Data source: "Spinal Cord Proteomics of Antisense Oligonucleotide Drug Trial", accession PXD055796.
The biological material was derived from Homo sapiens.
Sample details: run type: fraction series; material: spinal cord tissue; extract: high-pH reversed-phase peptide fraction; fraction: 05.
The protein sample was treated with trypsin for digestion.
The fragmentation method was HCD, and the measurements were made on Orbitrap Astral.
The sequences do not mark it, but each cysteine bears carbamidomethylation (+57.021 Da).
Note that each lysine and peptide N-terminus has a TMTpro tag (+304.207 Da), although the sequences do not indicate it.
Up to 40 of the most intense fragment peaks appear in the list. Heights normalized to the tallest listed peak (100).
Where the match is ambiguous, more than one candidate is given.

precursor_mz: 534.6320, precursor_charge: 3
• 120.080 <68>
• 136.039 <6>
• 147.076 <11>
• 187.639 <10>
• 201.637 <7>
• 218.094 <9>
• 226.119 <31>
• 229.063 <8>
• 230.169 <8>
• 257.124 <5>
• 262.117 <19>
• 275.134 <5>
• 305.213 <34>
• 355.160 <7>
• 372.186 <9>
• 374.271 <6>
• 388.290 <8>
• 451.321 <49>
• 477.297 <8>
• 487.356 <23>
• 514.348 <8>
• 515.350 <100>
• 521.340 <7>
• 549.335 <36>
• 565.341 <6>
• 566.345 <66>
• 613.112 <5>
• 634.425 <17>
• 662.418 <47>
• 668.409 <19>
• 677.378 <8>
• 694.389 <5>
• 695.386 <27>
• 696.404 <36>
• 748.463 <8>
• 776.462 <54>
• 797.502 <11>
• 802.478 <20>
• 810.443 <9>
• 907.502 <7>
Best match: PLFNMEDK
Certainty: firm, 99%
Lower-ranked matches: none found
Mods: only the fixed ones
Precursor error: -2.4 ppm
Matched intensity: 64%
Cleavages seen: 6 of 7
Source protein: Bleomycin hydrolase (BLMH, Q13867)
Location: 260-267
Taxon: Homo sapiens
Matched peaks: y1 +K 451.321; y2 +D 566.345; y3 +E 695.386; b2 +PL 515.350; b3 +F 662.418; b4 +N 776.462; b5 +M 907.502; y3-H2O 677.378; a1 374.271; a2 487.356; a3 634.425; a4 748.463; int FN 262.117; Imm-F 120.080; tag ion 305.213